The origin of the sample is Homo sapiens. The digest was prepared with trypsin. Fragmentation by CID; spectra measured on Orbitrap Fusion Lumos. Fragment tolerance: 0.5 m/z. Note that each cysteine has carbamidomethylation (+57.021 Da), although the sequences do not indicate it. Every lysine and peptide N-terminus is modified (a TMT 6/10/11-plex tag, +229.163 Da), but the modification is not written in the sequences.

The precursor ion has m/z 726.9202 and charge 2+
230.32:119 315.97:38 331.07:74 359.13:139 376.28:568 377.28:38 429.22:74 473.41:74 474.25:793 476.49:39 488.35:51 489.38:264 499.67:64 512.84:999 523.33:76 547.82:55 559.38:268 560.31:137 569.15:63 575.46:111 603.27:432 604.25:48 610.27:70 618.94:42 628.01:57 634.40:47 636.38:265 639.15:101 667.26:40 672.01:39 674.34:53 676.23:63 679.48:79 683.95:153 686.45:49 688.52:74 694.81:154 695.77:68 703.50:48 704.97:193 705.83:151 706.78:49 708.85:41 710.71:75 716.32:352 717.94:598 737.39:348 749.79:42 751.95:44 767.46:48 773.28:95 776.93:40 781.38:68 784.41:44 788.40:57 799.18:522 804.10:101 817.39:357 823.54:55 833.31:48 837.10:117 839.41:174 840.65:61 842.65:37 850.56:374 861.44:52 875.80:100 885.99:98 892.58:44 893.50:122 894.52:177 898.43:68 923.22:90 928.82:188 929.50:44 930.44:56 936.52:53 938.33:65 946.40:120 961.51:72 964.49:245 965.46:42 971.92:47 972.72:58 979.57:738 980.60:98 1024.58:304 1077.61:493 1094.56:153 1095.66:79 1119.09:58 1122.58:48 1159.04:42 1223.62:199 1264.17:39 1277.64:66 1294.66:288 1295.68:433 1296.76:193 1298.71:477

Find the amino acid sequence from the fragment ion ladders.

Precursor m/z 726.9202 at 2+ works out to 1451.826 Da neutral mass.

y ions in order from the C-terminus, measured from water plus a proton (19.018):
y1 376.28: +357.26 = K(+229.16)
y2 489.38: +113.10 = L/I
y3 636.38: +147.00 = F
y4 737.39: +101.01 = T
y5 850.56: +113.17 = L/I
y6 979.57: +129.01 = E
y7 1094.56: +114.99 = D
Remainder from the last y ion to MH+: 358.27 = E with the terminal +229.16

Stepping through the b ions from the N-terminus, beginning from a proton (1.007):
b1 359.13: +358.12 = E with the terminal +229.16
b2 474.25: +115.12 = D
b3 603.27: +129.02 = E
b4 716.32: +113.05 = L/I
b5 817.39: +101.07 = T
b6 964.49: +147.10 = F
b7 1077.61: +113.12 = L/I
What is left from the last b ion to MH+ less water: 357.21 = K(+229.16)

Calculated mass 1451.828 Da; matched peptide EDELTFIK. Note that the steps do not separate L from I.

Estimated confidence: very strong, 99%
Matched peaks: 474.25: b2, 979.57: y6, 717.94: precursor-18(2+), 376.28: y1, 1077.61: b7, 603.27: b3, 850.56: y5, 817.39: b5, 716.32: b4, 737.39: y4, 636.38: y3, 489.38: y2, 964.49: b6, 1094.56: y7, 359.13: b1, 946.40: b6-18, 980.60: y6+i, 1095.66: y7+i, 961.51: y6-18, 547.82: y7(2+), 936.52: a6, 604.25: b3+i, 965.46: b6+i, 377.28: y1+i